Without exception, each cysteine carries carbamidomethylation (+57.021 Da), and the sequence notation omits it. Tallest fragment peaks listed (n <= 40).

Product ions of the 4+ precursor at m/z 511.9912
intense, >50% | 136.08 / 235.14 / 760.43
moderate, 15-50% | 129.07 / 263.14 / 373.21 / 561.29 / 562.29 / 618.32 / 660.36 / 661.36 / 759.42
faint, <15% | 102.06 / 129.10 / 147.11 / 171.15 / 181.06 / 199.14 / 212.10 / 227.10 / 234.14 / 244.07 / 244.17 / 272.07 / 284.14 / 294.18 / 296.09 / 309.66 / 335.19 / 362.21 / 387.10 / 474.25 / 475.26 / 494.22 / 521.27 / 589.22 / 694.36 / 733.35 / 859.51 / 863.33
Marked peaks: 147.11 = y1, 244.17 = y2, 589.22 = b5, 129.10 = y1-H2O, 102.06 = imm E
Candidate: SDRDDCPKPLEQCTVPK - 0.60
Observed mass: 2043.936 Da
Probably mixed in: YVVVSTPEK, 2+, precursor 511.28. Ions: 263.14 = b2, 362.21 = b3, 373.21 = y3, 474.25 = y4, 561.29 = y5, 660.36 = y6, 759.42 = y7

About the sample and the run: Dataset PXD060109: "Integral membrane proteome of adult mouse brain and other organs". The origin of the sample is Mus musculus. Experimental condition: genotype: wild type; material: kidney; extract: integral membrane fraction (carbonate-extracted); time: adult. Proteolytic enzyme: trypsin.